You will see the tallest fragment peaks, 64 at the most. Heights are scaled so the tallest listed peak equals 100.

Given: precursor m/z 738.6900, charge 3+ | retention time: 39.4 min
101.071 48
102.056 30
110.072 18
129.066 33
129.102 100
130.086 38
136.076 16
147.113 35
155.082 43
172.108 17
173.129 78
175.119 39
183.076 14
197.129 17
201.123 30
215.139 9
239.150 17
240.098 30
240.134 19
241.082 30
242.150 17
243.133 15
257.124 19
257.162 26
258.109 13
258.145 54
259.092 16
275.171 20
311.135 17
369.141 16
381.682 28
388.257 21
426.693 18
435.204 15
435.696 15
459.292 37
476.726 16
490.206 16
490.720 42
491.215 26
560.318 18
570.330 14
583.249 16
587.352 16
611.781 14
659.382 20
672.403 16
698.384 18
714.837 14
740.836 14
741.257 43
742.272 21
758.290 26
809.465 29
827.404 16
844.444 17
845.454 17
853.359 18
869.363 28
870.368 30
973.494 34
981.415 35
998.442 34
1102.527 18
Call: (-17.03)-QAEDRC(+57.02)KQLEEEQQALQK
Posterior probability: 0.99
Mods: cyclisation to pyroglutamate on the N-terminus and carbamidomethylation on C6
Molecular formula: C90H148N28O35S
Matched intensity: 43%
Cleavages seen: 10 of 17
Protein match: Tropomyosin beta chain (TPM2, P07951)
Species: Homo sapiens
Neutral mass: 2213.048 Da
Order not shown by the fragments: Q1-A2, E3-R5, C6-L9, E12-Q13
Peak identities:
129.102 y1-18
258.145 y2-17
101.071 Imm-Q
155.082 a2
130.086 y1-17
459.292 y4
981.415 b8-18
147.113 y1
973.494 y8
102.056 Imm-E
257.162 y2-18
491.215 b8-18^2
388.257 y3
275.171 y2
853.359 b7-18
698.384 y6-17
1102.527 y9
845.454 y7 13C
844.444 y7
583.249 b5
587.352 y5
183.076 b2
570.330 y5-17

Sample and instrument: The sample material stems from Homo sapiens. Experimental condition: material: primary fibroblasts; treatment: untreated control; extract: nuclear protein fraction; method: LC-MS/MS Q Exactive, data-dependent, label-free. The digesting enzyme was trypsin. Fragmentation by HCD.